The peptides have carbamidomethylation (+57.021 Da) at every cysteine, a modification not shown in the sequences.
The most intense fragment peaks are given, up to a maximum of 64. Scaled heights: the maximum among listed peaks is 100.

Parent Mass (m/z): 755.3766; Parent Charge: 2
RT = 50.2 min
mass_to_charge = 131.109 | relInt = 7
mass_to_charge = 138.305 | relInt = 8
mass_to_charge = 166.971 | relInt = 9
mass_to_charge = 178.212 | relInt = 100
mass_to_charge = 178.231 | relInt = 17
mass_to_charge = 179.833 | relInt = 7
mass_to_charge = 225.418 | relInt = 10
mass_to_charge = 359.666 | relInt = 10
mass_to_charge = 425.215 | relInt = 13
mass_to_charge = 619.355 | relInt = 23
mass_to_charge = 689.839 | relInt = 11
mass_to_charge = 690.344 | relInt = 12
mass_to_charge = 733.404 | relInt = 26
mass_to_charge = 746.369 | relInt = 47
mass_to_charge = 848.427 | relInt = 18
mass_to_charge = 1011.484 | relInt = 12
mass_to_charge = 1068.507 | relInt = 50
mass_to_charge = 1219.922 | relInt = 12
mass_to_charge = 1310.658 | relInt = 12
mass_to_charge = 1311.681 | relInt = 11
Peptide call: QAK[+114.0429]GYDNPSFLR [99%]
Monoisotopic mass: 1508.7372 Da; Precursor error: +1.0 ppm; Share of listed intensity explained: 49%; Bond coverage: 6 of 11; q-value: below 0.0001; Observed mass: 1508.739 Da
Fragment assignments: y9 1068.507 | p-H2O²⁺ 746.369 | y6 733.404 | y5 619.355 | y7 848.427 | b3-NH3 425.215 | y8 1011.484 | y10 1310.658

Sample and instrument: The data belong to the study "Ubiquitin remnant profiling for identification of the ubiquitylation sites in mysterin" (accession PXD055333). Material from Homo sapiens was analysed. Conditions of this sample: strain: HEK293T; material: cells; genotype: mysterin RZ finger mutant (H4509A) overexpression; extract: K-ε-GG ubiquitin remnant peptide enrichment. Digestion was done with trypsin. Spectra were recorded on Orbitrap Fusion Lumos using HCD fragmentation.